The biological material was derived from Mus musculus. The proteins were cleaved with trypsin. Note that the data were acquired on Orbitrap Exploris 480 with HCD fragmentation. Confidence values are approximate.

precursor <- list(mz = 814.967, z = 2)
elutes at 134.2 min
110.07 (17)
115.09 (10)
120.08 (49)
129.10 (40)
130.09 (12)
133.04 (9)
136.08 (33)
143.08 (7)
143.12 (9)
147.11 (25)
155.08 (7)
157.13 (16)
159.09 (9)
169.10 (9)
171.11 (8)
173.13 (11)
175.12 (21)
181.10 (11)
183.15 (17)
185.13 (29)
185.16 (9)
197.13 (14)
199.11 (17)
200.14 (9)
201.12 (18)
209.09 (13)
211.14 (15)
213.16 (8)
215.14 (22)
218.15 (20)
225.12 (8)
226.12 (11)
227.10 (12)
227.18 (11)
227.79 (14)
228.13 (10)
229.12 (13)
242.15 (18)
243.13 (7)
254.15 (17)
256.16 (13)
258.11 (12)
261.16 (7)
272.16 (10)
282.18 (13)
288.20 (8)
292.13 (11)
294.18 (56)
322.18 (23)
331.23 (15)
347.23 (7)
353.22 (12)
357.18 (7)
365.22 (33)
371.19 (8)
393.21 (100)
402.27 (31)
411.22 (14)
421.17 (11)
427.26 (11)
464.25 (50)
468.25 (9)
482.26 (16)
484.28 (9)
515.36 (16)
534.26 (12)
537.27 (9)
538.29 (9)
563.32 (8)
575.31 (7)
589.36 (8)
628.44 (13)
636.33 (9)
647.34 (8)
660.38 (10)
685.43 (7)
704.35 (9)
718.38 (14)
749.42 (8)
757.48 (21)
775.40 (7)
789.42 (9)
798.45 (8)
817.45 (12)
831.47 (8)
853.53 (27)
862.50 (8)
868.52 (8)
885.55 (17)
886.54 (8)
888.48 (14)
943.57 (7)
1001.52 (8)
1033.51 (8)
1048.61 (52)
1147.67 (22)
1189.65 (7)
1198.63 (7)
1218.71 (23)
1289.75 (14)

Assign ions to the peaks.
y_1 +K (147.11), y_2 +A (218.15), y_3 +L (331.23), y_4 +A (402.27), y_5 +L (515.36), y_6 +L (628.44), y_7 +E (757.48), y_8 +Q (885.55), y_9 +Y (1048.61), y_10 +V (1147.67), y_11 +A (1218.71), y_12 +A (1289.75), b_2 +EP (227.10), b_4 +LA (411.22), b_5 +A (482.26), y_1-H2O (129.10), y_1-NH3 (130.09), y_2-H2O (200.14), y_2-NH3 (201.12), y_8-NH3 (868.52), b_2-H2O (209.09), b_3-H2O (322.18), b_4-H2O (393.21), b_5-H2O (464.25), b_6-H2O (563.32), a_2 (199.11), int AAV (242.15), int LAA (256.16), int PLA (282.18), int QEL (371.19), int YQE (421.17), int QELL (484.28), int YQEL (534.26), imm Y (136.08)

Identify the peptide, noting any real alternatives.
EPLAAVYQELLALAK (confident)

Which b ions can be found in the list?
b2, b4 and b5.